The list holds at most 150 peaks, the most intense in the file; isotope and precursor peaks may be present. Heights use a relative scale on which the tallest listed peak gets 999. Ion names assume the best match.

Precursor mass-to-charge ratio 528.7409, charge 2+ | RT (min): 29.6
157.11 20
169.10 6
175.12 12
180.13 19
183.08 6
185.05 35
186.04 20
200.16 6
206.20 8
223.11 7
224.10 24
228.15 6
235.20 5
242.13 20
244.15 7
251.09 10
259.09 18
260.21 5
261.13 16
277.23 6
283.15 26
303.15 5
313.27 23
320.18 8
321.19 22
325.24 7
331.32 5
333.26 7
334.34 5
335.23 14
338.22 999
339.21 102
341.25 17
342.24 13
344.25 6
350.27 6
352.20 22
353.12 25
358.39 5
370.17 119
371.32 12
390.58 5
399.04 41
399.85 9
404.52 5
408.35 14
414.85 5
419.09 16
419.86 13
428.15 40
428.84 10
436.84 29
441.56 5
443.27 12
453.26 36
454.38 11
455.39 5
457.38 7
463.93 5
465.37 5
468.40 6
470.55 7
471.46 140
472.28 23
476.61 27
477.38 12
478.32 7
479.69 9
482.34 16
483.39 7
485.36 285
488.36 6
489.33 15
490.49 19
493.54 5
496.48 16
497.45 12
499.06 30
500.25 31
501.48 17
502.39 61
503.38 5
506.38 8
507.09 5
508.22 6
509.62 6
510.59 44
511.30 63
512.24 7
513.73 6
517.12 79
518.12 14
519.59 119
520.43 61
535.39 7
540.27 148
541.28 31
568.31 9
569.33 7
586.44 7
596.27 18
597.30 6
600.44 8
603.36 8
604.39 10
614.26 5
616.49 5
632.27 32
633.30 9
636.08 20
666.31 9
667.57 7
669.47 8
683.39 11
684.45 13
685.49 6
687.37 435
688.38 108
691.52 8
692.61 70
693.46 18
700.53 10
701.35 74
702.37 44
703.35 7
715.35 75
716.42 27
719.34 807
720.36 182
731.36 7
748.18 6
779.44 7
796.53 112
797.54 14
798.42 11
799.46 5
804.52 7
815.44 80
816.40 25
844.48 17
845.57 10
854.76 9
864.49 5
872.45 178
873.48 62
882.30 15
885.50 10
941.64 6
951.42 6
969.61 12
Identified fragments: 338.22: y2, 453.26: y3, 540.27: y4, 687.37: y5, 815.44: y6, 872.45: y7, 436.84: y7^2, 485.36: y8^2, 185.05: b2, 370.17: b4, 719.34: b7, 321.19: y2-NH3, 224.10: b3-H2O, 352.20: b4-H2O, 353.12: b4-NH3, 500.25: b5-NH3, 701.35: b7-H2O, 519.59: precursor-H2O^2, 371.32: b4 iso1, 454.38: y3 iso1, 541.28: y4 iso1, 688.38: y5 iso1, 720.36: b7 iso1, 816.40: y6 iso1, 873.48: y7 iso1
Leading candidate: SPGQFSDYR [0.99]
Modified residues: none
Formula: C46H65N13O16
Calculated mass: 1055.4672 Da
Explained intensity: 65%
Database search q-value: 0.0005
Protein: Protein LEG1 homolog (LOC100511607, A0A8D0JDK0)
Position in protein: 37-45
Residues the ladder does not order: Y8-R9

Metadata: Proteins were cut into peptides with trypsin. Tandem mass spectra were obtained on LTQ Orbitrap Velos by means of CID fragmentation. MS2 resolution: low (0.5 m/z tolerance).